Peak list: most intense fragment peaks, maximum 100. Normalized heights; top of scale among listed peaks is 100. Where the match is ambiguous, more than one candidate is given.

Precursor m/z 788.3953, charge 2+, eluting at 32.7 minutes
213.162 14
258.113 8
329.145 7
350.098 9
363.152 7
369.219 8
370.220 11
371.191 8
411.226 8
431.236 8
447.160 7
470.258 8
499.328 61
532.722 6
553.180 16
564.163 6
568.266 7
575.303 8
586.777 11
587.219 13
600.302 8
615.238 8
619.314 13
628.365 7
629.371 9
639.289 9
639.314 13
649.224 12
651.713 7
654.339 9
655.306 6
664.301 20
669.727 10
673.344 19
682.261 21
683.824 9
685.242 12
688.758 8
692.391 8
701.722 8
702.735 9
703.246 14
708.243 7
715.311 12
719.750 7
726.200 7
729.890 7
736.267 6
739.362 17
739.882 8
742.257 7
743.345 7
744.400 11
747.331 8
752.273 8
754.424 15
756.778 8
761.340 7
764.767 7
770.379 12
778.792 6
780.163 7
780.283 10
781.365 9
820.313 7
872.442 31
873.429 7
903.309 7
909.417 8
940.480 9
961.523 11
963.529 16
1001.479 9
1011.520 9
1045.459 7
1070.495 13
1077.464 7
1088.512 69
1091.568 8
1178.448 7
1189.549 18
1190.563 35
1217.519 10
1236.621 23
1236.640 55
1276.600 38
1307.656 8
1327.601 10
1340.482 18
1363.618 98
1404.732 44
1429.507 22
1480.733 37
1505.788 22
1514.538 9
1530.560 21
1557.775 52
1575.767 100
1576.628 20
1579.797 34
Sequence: VLSSTSEEDEPGVVK
Estimated confidence: 0.99
Modifications: none; Formula: C66H110N16O28; Precursor mass error: +5.4 ppm; Explained intensity: 32%; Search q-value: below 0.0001; Protein match: Nuclear receptor coactivator 7 (NCOA7, Q8NI08); Position in protein: 206-220; Species: Homo sapiens
Ion assignments: parent at 1575.767; y13 at 1363.618; y10 at 1088.512; y5 at 499.328; y12 at 1276.600; y8 at 872.442; y11 at 1189.549; b2 at 213.162; y10-H2O at 1070.495; y11-NH3^2+ at 586.777; y9 at 1001.479; b5-H2O at 470.258; b4-H2O at 369.219; b6 at 575.303; b10 at 1077.464; SSTS internal at 363.152; y6 at 628.365

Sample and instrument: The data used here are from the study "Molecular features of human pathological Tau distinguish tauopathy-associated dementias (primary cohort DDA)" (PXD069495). Species sampled: Homo sapiens. Sample details: material: cerebral cortex; clinical group: Alzheimer disease; extract: sarkosyl-insoluble fraction. The digest was prepared with trypsin. Note that the instrument was timsTOF Pro.